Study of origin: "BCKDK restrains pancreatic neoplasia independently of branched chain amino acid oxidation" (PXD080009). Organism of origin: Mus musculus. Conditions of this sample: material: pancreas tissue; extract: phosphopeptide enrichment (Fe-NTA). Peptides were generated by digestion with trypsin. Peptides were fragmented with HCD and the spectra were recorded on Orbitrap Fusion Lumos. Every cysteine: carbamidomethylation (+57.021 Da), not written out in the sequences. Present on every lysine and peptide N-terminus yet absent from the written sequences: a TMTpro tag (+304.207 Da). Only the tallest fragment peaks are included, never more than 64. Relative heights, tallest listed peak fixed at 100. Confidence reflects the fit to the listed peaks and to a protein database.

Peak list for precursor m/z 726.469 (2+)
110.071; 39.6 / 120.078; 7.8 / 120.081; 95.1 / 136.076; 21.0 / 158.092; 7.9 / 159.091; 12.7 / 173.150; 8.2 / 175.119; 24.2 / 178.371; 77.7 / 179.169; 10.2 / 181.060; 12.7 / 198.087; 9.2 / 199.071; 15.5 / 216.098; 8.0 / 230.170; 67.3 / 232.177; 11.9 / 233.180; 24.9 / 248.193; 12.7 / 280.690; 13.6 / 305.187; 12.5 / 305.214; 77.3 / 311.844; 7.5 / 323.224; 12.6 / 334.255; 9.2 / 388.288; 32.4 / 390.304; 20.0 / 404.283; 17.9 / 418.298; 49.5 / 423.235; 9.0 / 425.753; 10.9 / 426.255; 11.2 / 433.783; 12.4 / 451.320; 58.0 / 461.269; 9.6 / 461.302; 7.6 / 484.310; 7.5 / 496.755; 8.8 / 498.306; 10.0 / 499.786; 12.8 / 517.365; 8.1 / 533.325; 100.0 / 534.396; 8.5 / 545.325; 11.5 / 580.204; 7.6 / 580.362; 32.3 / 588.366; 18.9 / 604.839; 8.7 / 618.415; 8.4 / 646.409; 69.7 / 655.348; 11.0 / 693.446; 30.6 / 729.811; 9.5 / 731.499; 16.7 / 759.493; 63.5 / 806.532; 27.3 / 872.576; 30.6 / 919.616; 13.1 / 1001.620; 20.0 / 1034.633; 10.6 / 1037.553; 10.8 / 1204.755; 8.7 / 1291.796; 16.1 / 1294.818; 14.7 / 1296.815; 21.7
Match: LDLLLEK, 0.45; or IDILIEK, 0.45; or IVELLEK, 0.10
Marked peaks for the leading candidate:
- 451.320: y1
- 580.362: y2
- 693.446: y3
- 806.532: y4
- 919.616: y5
- 1034.633: y6
- 418.298: b1
- 533.325: b2
- 646.409: b3
- 759.493: b4
- 872.576: b5
- 1001.620: b6
- 390.304: a1
- 618.415: a3
- 731.499: a4
- 305.214: tag ion